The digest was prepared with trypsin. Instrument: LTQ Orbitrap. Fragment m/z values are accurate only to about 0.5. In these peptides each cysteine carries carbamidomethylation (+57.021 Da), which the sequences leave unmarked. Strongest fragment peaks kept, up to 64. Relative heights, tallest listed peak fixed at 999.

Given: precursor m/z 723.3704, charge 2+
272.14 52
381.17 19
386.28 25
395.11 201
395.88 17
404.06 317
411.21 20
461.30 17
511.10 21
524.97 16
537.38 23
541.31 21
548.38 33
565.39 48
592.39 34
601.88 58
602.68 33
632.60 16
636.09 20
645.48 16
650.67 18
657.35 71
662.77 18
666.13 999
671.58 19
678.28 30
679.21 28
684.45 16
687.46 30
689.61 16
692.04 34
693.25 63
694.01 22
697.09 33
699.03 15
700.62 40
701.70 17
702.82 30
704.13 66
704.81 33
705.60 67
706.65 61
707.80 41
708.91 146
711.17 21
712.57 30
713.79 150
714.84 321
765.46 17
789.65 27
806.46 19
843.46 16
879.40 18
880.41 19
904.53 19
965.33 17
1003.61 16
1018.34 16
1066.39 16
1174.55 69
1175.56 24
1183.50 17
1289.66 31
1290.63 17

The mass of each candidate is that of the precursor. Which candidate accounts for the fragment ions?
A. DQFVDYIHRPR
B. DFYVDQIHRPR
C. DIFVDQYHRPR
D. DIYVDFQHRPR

B
Counting the matched b and y ions gives 8 for A, 14 for B, 6 for C and 7 for D.

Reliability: confident, 99%
Fragment assignments:
  666.13 y10^2
  714.84 parent-H2O^2
  404.06 y6^2
  395.11 y6-NH3^2 or y6-H2O^2
  1174.55 b9
  272.14 y2
  565.39 y4
  592.39 y9^2
  548.38 y4-NH3
  678.28 y5
  1175.56 b9 isotope